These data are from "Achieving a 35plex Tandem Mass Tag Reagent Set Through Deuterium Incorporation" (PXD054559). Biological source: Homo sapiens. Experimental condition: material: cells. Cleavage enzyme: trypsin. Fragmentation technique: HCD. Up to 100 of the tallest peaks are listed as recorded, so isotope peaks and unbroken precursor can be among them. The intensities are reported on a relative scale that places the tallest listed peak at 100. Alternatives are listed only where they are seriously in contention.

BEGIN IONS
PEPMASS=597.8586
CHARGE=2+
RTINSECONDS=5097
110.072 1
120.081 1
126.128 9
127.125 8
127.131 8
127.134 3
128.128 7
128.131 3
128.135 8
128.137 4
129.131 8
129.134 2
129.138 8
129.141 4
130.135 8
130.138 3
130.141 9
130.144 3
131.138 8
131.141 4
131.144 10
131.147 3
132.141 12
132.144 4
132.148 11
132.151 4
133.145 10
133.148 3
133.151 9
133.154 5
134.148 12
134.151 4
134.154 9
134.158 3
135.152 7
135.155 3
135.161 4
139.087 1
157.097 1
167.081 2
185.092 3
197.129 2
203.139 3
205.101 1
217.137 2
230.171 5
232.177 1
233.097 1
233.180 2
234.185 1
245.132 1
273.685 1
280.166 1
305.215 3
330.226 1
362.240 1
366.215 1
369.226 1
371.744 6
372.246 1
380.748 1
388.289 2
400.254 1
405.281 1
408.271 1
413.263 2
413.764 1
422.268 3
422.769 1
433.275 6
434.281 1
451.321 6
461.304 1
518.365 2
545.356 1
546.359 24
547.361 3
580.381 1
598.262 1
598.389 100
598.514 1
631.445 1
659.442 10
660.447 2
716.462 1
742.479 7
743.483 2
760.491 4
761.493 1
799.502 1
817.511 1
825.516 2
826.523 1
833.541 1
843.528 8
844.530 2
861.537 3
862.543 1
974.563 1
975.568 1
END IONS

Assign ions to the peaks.
- y2 +LA, 203.139
- b1 +[TMTpro]-G, 362.240
- b2 +A, 433.275
- b3 +I, 546.359
- b4 +L, 659.442
- b5 +T, 760.491
- b6 +T, 861.537
- b5-18, 742.479
- b6-18, 843.528
- b7-18, 974.563
- a2, 405.281
- a3, 518.365
- a4, 631.445
- a6, 833.541
- internal TM-28, 205.101
- internal ML-28, 217.137
- internal TM, 233.097
- internal ML, 245.132
- intact tag, 305.215
- tag reporter, 126.128
- tag reporter, 127.125
- tag reporter, 127.131
- tag reporter, 127.134
- tag reporter, 128.128
- tag reporter, 128.131
- tag reporter, 128.135
- tag reporter, 128.137
- tag reporter, 129.131
- tag reporter, 129.134
- tag reporter, 129.138
- tag reporter, 129.141
- tag reporter, 130.135
- tag reporter, 130.138
- tag reporter, 130.141
- tag reporter, 130.144
- tag reporter, 131.138
- tag reporter, 131.141
- tag reporter, 131.144
- tag reporter, 131.147
- tag reporter, 132.141
- tag reporter, 132.144
- tag reporter, 132.148
- tag reporter, 132.151
- tag reporter, 133.145
- tag reporter, 133.148
- tag reporter, 133.151
- tag reporter, 133.154
- tag reporter, 134.148
- tag reporter, 134.151
- tag reporter, 134.154
- tag reporter, 134.158
- tag reporter, 135.152
- tag reporter, 135.155
- tag reporter, 135.161
- b2 13C, 434.281
- b3 13C, 547.361
- b4 13C, 660.447
- b5-18 13C, 743.483
- b5 13C, 761.493
- b6-18 13C, 844.530
- b6 13C, 862.543
- b7-18 13C, 975.568

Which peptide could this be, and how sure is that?
#1 [TMTpro]-GAILTTMLA	high, 99%

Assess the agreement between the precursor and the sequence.
Compared with the calculated m/z (597.8580), the error amounts to +1.0 ppm.

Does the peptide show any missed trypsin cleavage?
No, none.